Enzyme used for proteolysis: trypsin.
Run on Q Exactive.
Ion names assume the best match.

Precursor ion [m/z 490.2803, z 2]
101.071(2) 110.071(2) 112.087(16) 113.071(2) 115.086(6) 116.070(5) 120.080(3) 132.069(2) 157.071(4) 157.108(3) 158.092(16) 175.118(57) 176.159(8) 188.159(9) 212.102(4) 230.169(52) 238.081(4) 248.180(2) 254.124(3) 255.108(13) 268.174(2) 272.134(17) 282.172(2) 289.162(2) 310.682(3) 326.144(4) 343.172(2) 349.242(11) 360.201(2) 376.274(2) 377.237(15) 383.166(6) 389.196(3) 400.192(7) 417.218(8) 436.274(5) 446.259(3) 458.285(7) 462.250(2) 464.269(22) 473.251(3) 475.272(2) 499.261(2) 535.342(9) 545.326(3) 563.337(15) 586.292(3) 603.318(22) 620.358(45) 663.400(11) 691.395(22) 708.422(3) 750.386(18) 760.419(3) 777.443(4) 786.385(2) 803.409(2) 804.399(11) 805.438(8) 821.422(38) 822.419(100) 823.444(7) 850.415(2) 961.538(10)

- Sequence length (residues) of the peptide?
  Number of residues: 7.

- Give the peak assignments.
  175.118 -> y1+ +R, 289.162 -> y2+ +N, 360.201 -> y3+ +A, 417.218 -> y4+ +G, 603.318 -> y6+ +SV, 377.237 -> b1+ +[+229.1629]-F, 464.269 -> b2+ +S, 563.337 -> b3+ +V, 620.358 -> b4+ +G, 691.395 -> b5+ +A, 805.438 -> b6+ +N, 157.108 -> y1-H2O+, 158.092 -> y1-NH3+, 272.134 -> y2-NH3+, 343.172 -> y3-NH3+, 400.192 -> y4-NH3+, 499.261 -> y5-NH3+, 586.292 -> y6-NH3+, 446.259 -> b2-H2O+, 545.326 -> b3-H2O+, 349.242 -> a1+, 436.274 -> a2+, 535.342 -> a3+, 663.400 -> a5+, 777.443 -> a6+, 112.087 -> R-NH3 immonium, 120.080 -> F immonium, 230.169 -> intact tag

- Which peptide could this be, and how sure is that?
  [+229.1629]-FSVGANR 99%

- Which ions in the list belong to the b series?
  b1, b2, b3, b4, b5 and b6.

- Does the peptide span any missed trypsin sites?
  No missed cleavages.